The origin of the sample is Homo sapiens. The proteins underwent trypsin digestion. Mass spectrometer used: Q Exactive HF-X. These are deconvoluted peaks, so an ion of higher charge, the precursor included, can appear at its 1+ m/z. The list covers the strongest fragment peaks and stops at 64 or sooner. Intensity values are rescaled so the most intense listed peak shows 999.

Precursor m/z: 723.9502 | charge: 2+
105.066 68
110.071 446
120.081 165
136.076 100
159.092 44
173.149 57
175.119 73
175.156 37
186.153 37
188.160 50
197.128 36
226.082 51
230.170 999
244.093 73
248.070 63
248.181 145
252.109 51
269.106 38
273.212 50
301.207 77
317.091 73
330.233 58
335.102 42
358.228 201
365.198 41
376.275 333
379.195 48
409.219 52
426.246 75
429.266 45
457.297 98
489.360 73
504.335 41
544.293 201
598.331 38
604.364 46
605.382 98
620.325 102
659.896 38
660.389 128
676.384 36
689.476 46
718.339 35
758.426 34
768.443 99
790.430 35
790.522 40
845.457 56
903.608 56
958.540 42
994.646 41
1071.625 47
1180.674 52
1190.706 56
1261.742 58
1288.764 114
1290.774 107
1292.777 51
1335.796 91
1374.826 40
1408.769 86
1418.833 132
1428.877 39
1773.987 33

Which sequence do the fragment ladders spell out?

The precursor's neutral mass is 1445.886 Da, given m/z 723.9502 and charge 2+.

In the y series, reading runs from the C-terminus and begins at water plus a proton (19.018):
y1 376.275: +357.257 = K(+229.16)
y2 489.360: +113.085 = L/I
y4 689.476: +200.116 = possibly L/I + S, or T + V
y5 790.522: +101.046 = T
y6 903.608: +113.086 = L/I
The whole peptide (MH+) lies 543.29 above the last y ion, matching possibly Q + W, after taking off the terminal +229.16

Here is the b series, read from the N-terminus and starting from a proton (1.007):
b1 301.207: +300.200 = A with the terminal +229.16
b2 429.266: +128.059 = Q
b3 544.293: +115.027 = D
b5 758.426: +214.133 = possibly L/I + T
b6 845.457: +87.031 = S
b7 958.540: +113.083 = L/I
b8 1071.625: +113.085 = L/I
How far from the last b ion to MH+ minus water? 357.26 = K(+229.16)

The assignment is (tmt)-AQDLTSLLK(tmt), and calculation gives its mass as 1445.886 Da. Note that the steps do not separate L from I.

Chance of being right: 0.99
Fragment assignments: whole tag = 230.17 | a1 = 273.21 | b1 = 301.21 | y1 = 376.28 | b2 = 429.27 | y2 = 489.36 | b3 = 544.29 | y4 = 689.48 | b5 = 758.43 | y5 = 790.52 | b6 = 845.46 | y6 = 903.61 | b7 = 958.54 | b8 = 1071.63